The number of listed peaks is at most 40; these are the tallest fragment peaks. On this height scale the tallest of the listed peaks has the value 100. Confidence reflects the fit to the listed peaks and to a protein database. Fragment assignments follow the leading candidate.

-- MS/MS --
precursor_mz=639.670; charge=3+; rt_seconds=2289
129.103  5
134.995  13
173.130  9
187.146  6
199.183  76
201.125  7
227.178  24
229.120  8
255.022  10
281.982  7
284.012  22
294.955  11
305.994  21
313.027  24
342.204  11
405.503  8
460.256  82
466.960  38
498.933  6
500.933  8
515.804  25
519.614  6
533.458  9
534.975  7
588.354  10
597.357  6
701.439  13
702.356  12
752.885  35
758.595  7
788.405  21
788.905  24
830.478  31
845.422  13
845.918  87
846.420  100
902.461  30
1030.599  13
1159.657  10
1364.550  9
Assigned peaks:
y4 460.256
y5 +K 588.354
y6 +L 701.439
y7 +E 830.478
y9 +SL 1030.599
y9²⁺ 515.804
y12²⁺ +DQ[+0.9840]E 702.356
y13²⁺ +T 752.885
y14²⁺ +A 788.405
y15²⁺ +D 845.918
y16²⁺ +L 902.461
b2 +IL 227.178
b3 +D 342.204
a2 199.183
int SL-CO 173.130
int SL 201.125
int LD 229.120
y14²⁺ iso1 788.905
y15²⁺ iso1 846.420
Candidate: ILDATDQ[+0.9840]ESLELKPTSR
Match probability: 99%
Mods: deamidation on Q7; Formula: C81H137N21O32; Calculated mass: 1915.9739 Da; Intensity explained: 72%; Protein's organism: Homo sapiens; Precursor neutral mass: 1915.988 Da

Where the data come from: Species of origin: Homo sapiens. Enzyme used for proteolysis: trypsin. Fragmented by HCD.